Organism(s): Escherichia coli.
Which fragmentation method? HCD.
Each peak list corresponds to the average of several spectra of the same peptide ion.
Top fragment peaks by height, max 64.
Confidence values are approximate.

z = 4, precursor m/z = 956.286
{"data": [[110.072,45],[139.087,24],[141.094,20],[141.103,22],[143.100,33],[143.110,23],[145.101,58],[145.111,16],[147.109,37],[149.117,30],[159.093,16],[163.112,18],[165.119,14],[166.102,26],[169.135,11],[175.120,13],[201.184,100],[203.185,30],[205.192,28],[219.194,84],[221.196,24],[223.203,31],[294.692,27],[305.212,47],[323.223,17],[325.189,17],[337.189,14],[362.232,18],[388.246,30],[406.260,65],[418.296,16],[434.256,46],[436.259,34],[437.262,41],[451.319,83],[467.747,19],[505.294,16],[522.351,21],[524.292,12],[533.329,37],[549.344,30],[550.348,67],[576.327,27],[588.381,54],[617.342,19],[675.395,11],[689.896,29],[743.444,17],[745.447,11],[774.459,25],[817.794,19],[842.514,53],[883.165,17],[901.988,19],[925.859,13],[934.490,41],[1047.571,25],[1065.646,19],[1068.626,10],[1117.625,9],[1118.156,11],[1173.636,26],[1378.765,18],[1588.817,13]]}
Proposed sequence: [+304.2054]-EAAGK[+304.2054]PTDK[+304.2054]PNLVC[+57.0215]GPVQIC[+57.0215]WHK[+304.2054]
Confidence: near certain
Modified residues: an iTRAQ 8-plex tag on the N-terminus, an iTRAQ 8-plex tag on K5, an iTRAQ 8-plex tag on K9, carbamidomethylation on C14, carbamidomethylation on C20 and an iTRAQ 8-plex tag on K23 | Elemental formula: C142[13C]28H277N45[15N]4O45S2 | Bond coverage: 13 of 22 | Residues whose order the peaks leave open: G4-K5, P6-D8, K9-V13, C14-G15, P16-V17
Explained peaks: imm(H) (110.072), imm(W) (159.093), y2++ (294.692), intact tag (305.212), int PNL (325.189), a1 (406.260), b1 (434.256), y1 (451.319), y4++ (467.747), b2 (505.294), y5++ (524.292), b5++ (533.329), b3 (576.327), y2 (588.381), b8++ (689.896), b13+++ (745.447), y3 (774.459), b15+++ (817.794), b17+++ (883.165), b18+++ (925.859), y4 (934.490), y5 (1047.571), b5 (1065.646), b8 (1378.765), y10 (1588.817)